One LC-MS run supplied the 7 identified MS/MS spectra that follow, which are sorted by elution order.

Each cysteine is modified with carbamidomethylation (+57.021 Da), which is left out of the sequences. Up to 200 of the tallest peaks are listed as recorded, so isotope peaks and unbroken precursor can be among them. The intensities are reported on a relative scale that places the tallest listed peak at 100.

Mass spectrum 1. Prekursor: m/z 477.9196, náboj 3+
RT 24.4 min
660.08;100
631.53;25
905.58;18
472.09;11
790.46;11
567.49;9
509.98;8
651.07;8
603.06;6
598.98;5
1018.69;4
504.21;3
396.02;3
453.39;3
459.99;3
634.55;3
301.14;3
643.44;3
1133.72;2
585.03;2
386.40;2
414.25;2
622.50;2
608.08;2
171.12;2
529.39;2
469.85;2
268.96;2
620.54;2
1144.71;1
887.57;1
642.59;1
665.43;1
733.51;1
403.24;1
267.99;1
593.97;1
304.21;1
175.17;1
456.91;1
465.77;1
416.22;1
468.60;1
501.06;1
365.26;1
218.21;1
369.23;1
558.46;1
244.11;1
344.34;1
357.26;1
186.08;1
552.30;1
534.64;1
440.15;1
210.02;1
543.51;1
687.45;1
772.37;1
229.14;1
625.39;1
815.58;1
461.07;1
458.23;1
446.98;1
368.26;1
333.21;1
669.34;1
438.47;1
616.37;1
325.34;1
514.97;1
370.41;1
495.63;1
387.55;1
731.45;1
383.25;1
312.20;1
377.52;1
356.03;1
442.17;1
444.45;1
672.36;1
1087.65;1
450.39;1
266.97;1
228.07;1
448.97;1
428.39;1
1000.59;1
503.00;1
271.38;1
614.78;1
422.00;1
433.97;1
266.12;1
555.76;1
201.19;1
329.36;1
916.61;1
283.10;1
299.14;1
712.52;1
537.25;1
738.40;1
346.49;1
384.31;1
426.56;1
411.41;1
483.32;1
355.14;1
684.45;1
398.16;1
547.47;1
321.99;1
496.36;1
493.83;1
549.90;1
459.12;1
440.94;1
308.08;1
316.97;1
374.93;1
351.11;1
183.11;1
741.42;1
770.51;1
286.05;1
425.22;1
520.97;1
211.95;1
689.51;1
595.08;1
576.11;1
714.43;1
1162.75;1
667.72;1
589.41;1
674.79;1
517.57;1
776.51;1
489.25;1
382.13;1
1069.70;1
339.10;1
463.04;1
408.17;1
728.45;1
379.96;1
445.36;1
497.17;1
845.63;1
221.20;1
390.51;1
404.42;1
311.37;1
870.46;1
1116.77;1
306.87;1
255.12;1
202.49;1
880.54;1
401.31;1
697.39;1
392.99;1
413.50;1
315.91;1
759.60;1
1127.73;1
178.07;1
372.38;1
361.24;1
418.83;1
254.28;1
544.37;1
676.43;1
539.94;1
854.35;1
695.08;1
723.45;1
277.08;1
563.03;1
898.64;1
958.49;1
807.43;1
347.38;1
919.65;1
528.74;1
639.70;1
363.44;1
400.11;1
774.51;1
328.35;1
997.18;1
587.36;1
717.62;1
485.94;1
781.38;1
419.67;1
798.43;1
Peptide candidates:
1) IGGADLDGTKTVER | 99%
Mods: none | Matched intensity: 65%
Assignments:
| m/z | ion |
|---|---|
| 396.02 | y7 2+ |
| 414.25 | b5 |
| 453.39 | y8 2+ |
| 472.09 | precursor-H2O 3+ |
| 504.21 | y4 |
| 509.98 | y9 2+ |
| 567.49 | y10 2+ |
| 603.06 | y11 2+ |
| 631.53 | y12 2+ |
| 651.07 | y13-H2O 2+ |
| 660.08 | y13 2+ |
| 790.46 | y7 |
| 905.58 | y8 |
| 1018.69 | y9 |
| 1133.72 | y10 |

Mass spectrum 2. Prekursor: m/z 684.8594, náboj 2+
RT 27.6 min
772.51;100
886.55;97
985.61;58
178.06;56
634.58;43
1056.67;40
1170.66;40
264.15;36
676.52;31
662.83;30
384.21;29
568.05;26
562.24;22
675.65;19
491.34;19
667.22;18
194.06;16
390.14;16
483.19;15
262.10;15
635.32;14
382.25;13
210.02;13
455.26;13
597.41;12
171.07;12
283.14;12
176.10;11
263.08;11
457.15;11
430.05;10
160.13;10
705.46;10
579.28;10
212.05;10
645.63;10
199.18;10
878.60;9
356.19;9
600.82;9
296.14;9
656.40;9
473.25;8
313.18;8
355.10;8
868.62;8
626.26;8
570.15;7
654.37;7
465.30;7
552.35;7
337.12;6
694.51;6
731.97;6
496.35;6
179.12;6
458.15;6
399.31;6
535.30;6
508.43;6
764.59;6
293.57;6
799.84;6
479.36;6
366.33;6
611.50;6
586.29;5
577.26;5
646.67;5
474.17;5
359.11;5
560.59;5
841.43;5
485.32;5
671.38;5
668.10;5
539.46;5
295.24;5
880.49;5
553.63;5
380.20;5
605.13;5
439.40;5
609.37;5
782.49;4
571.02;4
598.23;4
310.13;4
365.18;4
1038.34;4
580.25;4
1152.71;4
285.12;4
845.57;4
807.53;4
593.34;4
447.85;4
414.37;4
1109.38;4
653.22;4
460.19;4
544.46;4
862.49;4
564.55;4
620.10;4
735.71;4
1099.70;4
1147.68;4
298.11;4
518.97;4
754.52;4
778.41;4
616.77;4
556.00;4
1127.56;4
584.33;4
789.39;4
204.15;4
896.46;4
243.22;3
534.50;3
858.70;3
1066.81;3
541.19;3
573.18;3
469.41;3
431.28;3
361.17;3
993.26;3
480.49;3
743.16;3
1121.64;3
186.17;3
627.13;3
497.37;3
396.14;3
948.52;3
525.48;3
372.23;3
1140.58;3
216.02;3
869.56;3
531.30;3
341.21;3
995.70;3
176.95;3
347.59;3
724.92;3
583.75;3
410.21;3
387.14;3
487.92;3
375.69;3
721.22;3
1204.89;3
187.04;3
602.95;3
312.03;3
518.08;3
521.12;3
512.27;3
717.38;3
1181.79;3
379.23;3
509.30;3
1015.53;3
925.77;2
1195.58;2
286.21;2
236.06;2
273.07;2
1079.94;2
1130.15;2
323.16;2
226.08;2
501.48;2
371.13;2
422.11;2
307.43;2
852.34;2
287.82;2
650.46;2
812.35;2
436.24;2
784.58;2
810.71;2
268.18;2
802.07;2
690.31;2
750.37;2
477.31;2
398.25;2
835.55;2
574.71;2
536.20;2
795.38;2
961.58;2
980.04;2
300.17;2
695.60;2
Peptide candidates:
1) TPNAVNPLATGEGK | 99%
Mods: none | Matched intensity: 40%
Assignments:
| m/z | ion |
|---|---|
| 171.07 | a2 |
| 199.18 | b2 |
| 204.15 | y2 |
| 295.24 | b3-H2O |
| 296.14 | b3-NH3 |
| 313.18 | b3 |
| 356.19 | a4 |
| 384.21 | b4 |
| 390.14 | y4 |
| 455.26 | a5 |
| 465.30 | b5-H2O |
| 473.25 | y5-H2O |
| 483.19 | b5 |
| 491.34 | y5 |
| 562.24 | y6 |
| 579.28 | b6-H2O |
| 597.41 | b6 |
| 598.23 | b6 M+1 |
| 634.58 | y13 2+ |
| 694.51 | b7 |
| 695.60 | b7 M+1 |
| 754.52 | y8-H2O |
| 772.51 | y8 |
| 807.53 | b8 |
| 878.60 | b9 |
| 886.55 | y9 |
| 961.58 | b10-H2O |
| 985.61 | y10 |
| 1056.67 | y11 |
| 1147.68 | b12-H2O |
| 1152.71 | y12-H2O |
| 1170.66 | y12 |

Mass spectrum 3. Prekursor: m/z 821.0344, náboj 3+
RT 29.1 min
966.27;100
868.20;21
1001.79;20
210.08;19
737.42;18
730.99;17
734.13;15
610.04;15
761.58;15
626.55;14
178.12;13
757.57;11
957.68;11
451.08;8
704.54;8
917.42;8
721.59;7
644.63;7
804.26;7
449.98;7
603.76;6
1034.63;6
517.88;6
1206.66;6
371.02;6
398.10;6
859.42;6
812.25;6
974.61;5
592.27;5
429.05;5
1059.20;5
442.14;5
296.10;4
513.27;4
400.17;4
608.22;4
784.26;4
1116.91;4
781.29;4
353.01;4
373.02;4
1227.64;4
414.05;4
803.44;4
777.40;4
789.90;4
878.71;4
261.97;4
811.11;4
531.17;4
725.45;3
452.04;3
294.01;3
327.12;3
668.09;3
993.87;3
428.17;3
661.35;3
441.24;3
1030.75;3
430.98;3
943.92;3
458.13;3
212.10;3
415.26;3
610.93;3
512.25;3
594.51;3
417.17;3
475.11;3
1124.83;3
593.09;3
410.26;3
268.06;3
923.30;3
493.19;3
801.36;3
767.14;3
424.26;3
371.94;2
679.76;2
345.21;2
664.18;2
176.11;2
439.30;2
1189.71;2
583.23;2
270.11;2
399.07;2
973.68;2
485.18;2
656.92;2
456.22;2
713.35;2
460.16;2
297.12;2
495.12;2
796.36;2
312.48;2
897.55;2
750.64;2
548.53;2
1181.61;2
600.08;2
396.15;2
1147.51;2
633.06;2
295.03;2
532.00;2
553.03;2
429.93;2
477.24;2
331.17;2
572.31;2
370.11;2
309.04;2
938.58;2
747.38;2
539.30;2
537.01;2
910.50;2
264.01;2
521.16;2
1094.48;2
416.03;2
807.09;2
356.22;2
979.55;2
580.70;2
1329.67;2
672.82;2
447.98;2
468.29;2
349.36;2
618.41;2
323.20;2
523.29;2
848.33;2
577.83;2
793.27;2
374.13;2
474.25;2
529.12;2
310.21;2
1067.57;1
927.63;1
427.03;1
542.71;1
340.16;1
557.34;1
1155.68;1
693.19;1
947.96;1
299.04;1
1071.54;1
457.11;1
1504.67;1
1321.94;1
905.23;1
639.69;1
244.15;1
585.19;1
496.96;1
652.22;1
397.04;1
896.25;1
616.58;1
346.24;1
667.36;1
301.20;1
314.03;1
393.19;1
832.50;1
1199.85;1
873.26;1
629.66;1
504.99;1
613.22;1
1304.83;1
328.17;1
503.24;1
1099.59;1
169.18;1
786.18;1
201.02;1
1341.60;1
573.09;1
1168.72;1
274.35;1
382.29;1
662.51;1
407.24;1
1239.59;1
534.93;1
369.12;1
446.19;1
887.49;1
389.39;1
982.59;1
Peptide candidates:
1) GGDDDAPVNVTVDGDTGGDFPERR | 98%
Mods: none | Matched intensity: 25%
Assignments:
| m/z | ion |
|---|---|
| 345.21 | b4 |
| 513.27 | b6-H2O |
| 531.17 | b6 |
| 704.54 | y5 |
| 761.58 | y14 2+ |
| 811.11 | y15 2+ |
| 868.20 | y16 2+ |
| 966.27 | y18 2+ |
| 1001.79 | y19 2+ or b21 2+ |
| 1034.63 | y9 |
| 1059.20 | y20 2+ |
| 1206.66 | y11 |

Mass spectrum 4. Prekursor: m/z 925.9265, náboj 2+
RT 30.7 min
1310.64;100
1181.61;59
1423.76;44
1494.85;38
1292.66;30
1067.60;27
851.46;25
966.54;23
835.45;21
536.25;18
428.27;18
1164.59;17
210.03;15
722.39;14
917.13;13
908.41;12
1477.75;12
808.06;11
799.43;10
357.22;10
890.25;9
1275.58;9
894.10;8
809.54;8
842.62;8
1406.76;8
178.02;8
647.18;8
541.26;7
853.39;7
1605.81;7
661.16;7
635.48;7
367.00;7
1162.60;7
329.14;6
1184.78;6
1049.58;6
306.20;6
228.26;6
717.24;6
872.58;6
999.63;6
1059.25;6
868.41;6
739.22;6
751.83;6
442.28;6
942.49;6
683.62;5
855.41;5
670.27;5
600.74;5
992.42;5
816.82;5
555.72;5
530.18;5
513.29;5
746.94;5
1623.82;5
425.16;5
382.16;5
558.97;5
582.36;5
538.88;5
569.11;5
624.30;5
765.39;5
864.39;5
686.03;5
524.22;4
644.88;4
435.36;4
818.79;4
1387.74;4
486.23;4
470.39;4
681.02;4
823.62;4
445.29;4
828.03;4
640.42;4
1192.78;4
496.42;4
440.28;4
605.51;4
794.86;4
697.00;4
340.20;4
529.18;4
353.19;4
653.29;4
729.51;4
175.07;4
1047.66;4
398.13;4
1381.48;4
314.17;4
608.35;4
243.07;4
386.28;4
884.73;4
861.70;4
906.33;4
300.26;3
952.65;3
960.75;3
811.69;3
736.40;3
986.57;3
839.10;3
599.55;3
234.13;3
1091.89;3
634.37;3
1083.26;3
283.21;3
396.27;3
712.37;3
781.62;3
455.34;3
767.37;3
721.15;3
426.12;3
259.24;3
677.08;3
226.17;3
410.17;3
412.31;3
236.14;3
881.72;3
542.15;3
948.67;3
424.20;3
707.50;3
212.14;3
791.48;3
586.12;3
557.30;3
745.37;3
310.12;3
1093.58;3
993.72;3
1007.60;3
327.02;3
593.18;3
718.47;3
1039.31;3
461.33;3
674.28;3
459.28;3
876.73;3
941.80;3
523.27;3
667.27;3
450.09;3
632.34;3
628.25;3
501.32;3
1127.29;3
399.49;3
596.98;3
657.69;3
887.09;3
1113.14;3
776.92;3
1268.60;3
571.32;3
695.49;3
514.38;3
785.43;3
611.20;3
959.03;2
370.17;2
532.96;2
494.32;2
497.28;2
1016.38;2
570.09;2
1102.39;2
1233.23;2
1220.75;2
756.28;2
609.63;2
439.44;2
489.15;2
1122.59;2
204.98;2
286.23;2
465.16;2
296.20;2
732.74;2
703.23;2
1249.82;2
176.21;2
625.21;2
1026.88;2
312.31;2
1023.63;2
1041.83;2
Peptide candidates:
1) AGVEALENTDESVTEMR | 99%
Mods: none | Matched intensity: 40%
Assignments:
| m/z | ion |
|---|---|
| 228.26 | b3 |
| 306.20 | y2 |
| 357.22 | b4 |
| 428.27 | b5 |
| 435.36 | y3 |
| 536.25 | y4 |
| 635.48 | y5 |
| 722.39 | y6 |
| 851.46 | y7 |
| 917.13 | precursor-H2O 2+ |
| 966.54 | y8 |
| 1049.58 | y9-H2O |
| 1067.60 | y9 |
| 1164.59 | y10-NH3 |
| 1181.61 | y10 |
| 1292.66 | y11-H2O |
| 1310.64 | y11 |
| 1423.76 | y12 |
| 1477.75 | y13-NH3 |
| 1494.85 | y13 |
| 1605.81 | y14-H2O |
| 1623.82 | y14 |

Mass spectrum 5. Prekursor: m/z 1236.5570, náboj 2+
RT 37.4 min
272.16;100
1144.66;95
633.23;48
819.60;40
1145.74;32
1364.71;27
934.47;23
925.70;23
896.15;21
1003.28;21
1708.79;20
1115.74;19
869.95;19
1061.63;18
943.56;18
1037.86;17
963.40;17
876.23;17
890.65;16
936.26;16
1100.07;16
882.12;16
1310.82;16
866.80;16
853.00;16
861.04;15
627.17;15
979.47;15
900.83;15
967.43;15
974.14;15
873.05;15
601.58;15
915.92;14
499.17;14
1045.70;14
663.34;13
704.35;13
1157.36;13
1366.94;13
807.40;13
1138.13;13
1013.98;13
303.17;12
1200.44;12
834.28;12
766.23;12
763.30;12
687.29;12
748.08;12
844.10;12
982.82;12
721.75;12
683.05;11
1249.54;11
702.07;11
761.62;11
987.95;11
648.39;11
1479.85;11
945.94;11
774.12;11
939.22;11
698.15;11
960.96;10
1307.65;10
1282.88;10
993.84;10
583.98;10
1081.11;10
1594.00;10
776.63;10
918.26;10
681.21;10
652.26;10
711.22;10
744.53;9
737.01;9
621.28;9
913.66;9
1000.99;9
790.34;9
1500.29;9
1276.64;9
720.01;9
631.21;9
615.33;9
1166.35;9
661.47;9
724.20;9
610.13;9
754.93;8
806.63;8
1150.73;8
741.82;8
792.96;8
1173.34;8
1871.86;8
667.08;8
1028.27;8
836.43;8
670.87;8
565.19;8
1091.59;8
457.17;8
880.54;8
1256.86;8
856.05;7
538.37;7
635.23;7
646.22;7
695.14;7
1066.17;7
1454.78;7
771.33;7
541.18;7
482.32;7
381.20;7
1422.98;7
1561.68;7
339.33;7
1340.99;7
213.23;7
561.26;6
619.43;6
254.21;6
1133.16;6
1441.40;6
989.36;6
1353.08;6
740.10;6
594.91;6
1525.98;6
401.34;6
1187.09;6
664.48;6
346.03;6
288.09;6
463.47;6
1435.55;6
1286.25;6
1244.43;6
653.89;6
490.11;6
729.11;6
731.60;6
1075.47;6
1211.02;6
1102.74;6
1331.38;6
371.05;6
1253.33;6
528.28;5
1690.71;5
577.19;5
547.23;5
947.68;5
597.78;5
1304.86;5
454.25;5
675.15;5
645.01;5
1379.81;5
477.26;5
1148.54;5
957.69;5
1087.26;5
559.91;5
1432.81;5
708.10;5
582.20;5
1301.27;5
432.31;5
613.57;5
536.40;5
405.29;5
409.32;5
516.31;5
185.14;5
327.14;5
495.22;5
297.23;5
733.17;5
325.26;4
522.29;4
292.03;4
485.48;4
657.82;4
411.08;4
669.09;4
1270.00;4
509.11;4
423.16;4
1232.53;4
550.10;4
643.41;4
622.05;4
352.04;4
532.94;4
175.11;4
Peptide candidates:
1) VITADTYNDDGYPIDMGLMDPR | 90%
Mods: none | Matched intensity: 21%
Assignments:
| m/z | ion |
|---|---|
| 175.11 | y1 |
| 185.14 | a2 |
| 213.23 | b2 |
| 254.21 | y2-H2O |
| 272.16 | y2 |
| 482.32 | b5-H2O |
| 683.05 | y12 2+ |
| 819.60 | y7 |
| 934.47 | y8 |
| 1091.59 | b10-NH3 |
| 1144.66 | y10 |
| 1145.74 | y10 M+1 |
| 1148.54 | b11-NH3 |
| 1187.09 | y21 2+ |
| 1307.65 | y11 |
| 1364.71 | y12 |
| 1479.85 | y13 |
| 1690.71 | y15-H2O |
| 1708.79 | y15 |
| 1871.86 | y16 |

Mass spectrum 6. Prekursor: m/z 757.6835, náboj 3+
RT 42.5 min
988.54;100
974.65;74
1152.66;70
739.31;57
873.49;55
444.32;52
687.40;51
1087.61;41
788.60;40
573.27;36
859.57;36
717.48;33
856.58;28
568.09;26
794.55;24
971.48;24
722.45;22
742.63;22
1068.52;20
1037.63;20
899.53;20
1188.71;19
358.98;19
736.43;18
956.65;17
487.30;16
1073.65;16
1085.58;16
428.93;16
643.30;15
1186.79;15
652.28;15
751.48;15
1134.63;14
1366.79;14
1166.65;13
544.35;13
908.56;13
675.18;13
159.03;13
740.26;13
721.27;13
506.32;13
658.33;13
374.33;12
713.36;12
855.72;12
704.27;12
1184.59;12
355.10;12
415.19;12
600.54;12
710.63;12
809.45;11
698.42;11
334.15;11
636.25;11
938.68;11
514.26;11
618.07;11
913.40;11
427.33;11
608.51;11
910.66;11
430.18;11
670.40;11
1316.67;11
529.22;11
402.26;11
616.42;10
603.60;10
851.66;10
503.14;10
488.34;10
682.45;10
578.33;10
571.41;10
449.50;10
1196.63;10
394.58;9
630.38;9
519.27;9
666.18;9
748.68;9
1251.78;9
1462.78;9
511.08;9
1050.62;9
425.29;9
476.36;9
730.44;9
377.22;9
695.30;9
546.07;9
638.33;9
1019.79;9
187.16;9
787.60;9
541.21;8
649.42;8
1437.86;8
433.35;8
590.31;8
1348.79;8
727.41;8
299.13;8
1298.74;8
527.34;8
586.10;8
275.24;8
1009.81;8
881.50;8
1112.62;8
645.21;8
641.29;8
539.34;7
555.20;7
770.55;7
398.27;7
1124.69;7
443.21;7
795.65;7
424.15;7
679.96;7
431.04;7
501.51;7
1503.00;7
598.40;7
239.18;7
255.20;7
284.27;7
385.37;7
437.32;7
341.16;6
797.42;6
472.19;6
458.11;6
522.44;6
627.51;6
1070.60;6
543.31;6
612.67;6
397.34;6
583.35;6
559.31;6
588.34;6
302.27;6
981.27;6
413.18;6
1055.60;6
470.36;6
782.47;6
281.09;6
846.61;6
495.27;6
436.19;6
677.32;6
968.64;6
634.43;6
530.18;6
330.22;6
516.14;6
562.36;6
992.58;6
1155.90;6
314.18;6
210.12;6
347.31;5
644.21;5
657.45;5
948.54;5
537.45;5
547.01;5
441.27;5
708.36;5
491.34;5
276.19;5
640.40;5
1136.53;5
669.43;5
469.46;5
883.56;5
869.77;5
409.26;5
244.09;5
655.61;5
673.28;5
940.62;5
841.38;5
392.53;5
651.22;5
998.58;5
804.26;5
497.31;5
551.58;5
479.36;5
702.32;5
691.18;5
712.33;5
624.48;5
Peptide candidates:
1) GEFVDNFFEVVDWNEPATR | 99%
Mods: none | Matched intensity: 21%
Assignments:
| m/z | ion |
|---|---|
| 187.16 | b2 |
| 330.22 | y3-NH3 |
| 334.15 | b3 |
| 347.31 | y3 |
| 427.33 | y4-NH3 |
| 433.35 | b4 |
| 444.32 | y4 |
| 543.31 | b9 2+ |
| 544.35 | y9 2+ |
| 573.27 | y5 |
| 658.33 | y11 2+ |
| 669.43 | y6-H2O |
| 670.40 | y6-NH3 |
| 687.40 | y6 |
| 809.45 | b7 |
| 873.49 | y7 |
| 971.48 | y8-NH3 |
| 988.54 | y8 |
| 1085.58 | b9 |
| 1087.61 | y9 |
| 1184.59 | b10 |
| 1462.78 | y12 |

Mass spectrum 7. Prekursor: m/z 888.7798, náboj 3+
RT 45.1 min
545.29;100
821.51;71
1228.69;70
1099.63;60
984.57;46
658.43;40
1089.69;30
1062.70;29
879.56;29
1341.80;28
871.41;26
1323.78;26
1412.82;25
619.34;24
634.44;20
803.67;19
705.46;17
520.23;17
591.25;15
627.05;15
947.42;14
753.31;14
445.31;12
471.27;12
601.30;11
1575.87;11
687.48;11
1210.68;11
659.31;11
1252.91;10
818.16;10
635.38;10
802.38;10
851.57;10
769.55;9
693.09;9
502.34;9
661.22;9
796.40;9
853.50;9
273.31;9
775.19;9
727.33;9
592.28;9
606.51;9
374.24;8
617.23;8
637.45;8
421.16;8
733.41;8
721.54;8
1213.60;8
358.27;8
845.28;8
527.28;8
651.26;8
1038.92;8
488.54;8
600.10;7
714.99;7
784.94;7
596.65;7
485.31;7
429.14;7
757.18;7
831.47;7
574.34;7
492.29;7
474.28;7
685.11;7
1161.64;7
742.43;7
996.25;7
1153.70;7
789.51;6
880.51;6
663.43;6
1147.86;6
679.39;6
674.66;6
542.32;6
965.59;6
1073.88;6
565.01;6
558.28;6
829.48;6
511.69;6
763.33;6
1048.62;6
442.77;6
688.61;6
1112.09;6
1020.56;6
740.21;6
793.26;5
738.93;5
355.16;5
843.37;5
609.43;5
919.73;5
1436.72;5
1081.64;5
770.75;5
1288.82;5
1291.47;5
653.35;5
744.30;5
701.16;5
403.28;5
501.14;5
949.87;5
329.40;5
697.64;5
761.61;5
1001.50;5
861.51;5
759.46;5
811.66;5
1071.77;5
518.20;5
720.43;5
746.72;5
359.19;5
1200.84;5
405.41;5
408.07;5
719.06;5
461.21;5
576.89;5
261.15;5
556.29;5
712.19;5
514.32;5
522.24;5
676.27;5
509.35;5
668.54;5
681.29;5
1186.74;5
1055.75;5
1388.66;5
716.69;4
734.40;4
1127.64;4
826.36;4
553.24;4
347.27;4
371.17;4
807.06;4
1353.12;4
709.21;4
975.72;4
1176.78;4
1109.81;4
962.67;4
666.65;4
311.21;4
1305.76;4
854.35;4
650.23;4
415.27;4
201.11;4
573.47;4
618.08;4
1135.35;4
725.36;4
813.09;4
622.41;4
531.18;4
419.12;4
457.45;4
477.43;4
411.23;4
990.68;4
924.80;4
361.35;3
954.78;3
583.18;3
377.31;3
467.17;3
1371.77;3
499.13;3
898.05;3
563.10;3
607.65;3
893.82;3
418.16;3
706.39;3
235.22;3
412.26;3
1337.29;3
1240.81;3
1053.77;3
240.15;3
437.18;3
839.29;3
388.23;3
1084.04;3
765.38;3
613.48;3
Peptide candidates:
1) VTGFDVPYPLYALEDYYLPTATR | 99%
Mods: none | Matched intensity: 38%
Assignments:
| m/z | ion |
|---|---|
| 201.11 | b2 |
| 273.31 | y5 2+ |
| 347.27 | y3 |
| 502.34 | b5-H2O |
| 520.23 | b5 |
| 545.29 | y5 |
| 601.30 | b6-H2O |
| 619.34 | b6 |
| 627.05 | b11 2+ |
| 658.43 | y6 |
| 659.31 | y6 M+1 |
| 821.51 | y7 |
| 861.51 | b8-H2O |
| 879.56 | b8 |
| 880.51 | b8 M+1 |
| 984.57 | y8 |
| 1081.64 | y9-H2O |
| 1089.69 | b10 |
| 1099.63 | y9 |
| 1210.68 | y10-H2O |
| 1228.69 | y10 |
| 1323.78 | b12 |
| 1341.80 | y11 |
| 1412.82 | y12 |
| 1575.87 | y13 |

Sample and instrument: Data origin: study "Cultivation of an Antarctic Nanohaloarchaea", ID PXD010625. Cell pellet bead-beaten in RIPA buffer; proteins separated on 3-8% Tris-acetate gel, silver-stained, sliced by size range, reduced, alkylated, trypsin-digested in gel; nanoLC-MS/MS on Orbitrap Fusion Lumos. Sample conditions: run type: fraction series; organism: Candidatus Nanohaloarchaeum antarcticus with Halorubrum lacusprofundi (enrichment co-culture); material: cells (whole cell protein extract); extract: SDS-PAGE gel slice, in-gel trypsin digest; fraction: gel slice above 315 kDa. Digested with trypsin. What were the spectra measured on? Orbitrap Fusion Lumos. Fragment tolerance: 0.5 m/z.